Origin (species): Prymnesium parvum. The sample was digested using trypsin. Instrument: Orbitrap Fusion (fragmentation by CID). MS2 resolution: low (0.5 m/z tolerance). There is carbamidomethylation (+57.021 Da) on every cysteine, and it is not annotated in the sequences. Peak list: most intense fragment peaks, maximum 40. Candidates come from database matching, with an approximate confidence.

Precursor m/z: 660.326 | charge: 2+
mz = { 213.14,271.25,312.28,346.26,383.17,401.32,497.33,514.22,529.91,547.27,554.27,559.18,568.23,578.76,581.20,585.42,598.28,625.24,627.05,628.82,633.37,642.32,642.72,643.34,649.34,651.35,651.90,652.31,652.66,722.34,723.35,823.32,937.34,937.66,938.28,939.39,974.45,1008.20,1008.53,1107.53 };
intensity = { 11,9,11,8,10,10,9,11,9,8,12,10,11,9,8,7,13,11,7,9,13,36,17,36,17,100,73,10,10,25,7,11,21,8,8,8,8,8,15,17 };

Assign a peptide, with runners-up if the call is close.
1) VLVANTPM(ox)DTDK (prob. 0.99)

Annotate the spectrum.
- b2, 213.14
- b3, 312.28
- y3-NH3, 346.26
- b4, 383.17
- b5, 497.33
- y10++, 554.27
- b6-NH3, 581.20
- b6, 598.28
- y5, 625.24
- precursor-H2O++, 651.35
- y6, 722.34
- y6 isotope, 723.35
- y7, 823.32
- y8, 937.34
- y9, 1008.53
- y10, 1107.53

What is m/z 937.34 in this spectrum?
The signal at m/z 937.34 is annotated y8: the last 8 residues (NTPMDTDK), charge 1+.